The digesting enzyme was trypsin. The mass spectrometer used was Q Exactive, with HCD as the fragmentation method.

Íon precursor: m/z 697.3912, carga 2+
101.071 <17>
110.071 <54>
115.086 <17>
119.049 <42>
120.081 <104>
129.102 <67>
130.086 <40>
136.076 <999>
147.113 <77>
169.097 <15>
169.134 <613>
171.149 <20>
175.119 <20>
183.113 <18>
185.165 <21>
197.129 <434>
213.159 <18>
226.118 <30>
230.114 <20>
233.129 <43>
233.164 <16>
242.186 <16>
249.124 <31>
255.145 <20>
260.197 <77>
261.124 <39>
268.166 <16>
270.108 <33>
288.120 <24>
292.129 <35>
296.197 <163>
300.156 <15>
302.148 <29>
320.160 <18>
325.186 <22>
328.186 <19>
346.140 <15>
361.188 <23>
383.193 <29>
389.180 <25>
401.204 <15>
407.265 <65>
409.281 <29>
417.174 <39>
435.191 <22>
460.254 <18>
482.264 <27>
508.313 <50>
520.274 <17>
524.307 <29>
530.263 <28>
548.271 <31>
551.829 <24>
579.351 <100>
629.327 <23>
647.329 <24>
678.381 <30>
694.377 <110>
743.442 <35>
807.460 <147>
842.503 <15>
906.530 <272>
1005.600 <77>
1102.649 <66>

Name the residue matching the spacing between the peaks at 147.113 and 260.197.
Gap 113.084: leucine or isoleucine (L/I), residue mass 113.084.

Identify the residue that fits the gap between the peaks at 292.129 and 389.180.
The peaks are 97.051 apart, matching proline (P) with residue mass 97.053.

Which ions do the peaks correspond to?
ion	m/z
y1	147.113
y2	260.197
y3	407.265
y4	508.313
y5	579.351
y6	694.377
y7	807.460
y8	906.530
y9	1005.600
y10	1102.649
y10^2	551.829
b3	292.129
b4	389.180
y1-18	129.102
y1-17	130.086
y2-18	242.186
a2	101.071
a4	361.188
PV-28 internal	169.134
VL-28 internal	185.165
PV internal	197.129
VL internal	213.159
YP-28 internal	233.129
TF internal	249.124
YP internal	261.124
DAT-18 internal	270.108
DAT internal	288.120
PVV internal	296.197
LDA internal	300.156
ATF-18 internal	302.148
ATF internal	320.160
VLD internal	328.186
LDAT internal	401.204
PVVL internal	409.281
DATF internal	435.191
PVVLD internal	524.307
imm(F)	120.081
imm(Y)	136.076

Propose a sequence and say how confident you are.
AGYPVVLDATFLK
Estimated probability: 99%

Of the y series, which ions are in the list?
y1, y2, y3, y4, y5, y6, y7, y8, y9 and y10.